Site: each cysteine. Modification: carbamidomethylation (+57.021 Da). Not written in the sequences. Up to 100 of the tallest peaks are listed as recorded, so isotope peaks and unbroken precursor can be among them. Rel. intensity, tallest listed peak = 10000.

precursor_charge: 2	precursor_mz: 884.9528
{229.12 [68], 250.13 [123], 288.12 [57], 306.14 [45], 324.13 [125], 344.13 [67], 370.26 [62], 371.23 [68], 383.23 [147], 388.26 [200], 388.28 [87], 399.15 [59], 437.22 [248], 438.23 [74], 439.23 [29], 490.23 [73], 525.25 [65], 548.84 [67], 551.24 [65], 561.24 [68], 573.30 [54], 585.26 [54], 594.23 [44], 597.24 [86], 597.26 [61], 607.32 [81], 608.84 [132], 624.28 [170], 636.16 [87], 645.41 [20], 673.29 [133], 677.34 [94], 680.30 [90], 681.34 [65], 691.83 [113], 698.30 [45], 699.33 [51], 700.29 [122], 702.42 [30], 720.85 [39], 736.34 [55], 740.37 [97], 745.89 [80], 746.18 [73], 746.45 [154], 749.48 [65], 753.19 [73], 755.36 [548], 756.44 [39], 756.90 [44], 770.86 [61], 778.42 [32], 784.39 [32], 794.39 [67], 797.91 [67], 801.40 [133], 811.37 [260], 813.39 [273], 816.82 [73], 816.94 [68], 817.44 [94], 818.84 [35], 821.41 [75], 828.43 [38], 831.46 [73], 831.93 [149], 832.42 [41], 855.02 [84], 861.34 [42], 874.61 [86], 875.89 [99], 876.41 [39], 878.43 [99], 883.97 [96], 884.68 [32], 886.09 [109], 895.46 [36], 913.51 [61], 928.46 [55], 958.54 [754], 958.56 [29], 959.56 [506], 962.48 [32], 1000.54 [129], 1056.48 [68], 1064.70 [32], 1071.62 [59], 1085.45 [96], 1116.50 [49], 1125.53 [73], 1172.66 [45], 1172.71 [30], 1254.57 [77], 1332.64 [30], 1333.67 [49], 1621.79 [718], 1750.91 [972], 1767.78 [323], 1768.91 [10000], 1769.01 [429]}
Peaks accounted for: y3 +QIK 388.26, y5 +EK 645.41, y6 +T 746.45, y8 +PD 958.54, y9 +L 1071.62, y10 +T 1172.66, b3 +HAD 324.13, b4 +I 437.22, b5 +C 597.26, b6 +T 698.30, b7 +L 811.37, b13++ 755.36, y3-NH3 371.23, b6-H2O 680.30, parent 1768.91, y8 isotope 959.56
Peptide: HADICTLPDTEKQIK [90%]
Modified residues: only the fixed ones
Formula: C75H125N21O26S
Theoretical neutral mass: 1767.8825 Da
Error: +4.8 ppm
Bonds covered: 9 of 14
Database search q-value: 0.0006
Protein: Albumin (ALB, P02769)
Protein positions: 533-547
Protein's organism: Bos taurus
Observed mass: 1767.891 Da
Specificity: one end was not made by the enzyme

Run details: The biological source of the sample is Arabidopsis thaliana. Experimental condition: material: seedlings; time: 10 days; extract: anti-GFP immunoprecipitation. For digestion, trypsin was used. Note that the data were acquired on timsTOF Pro with CID fragmentation.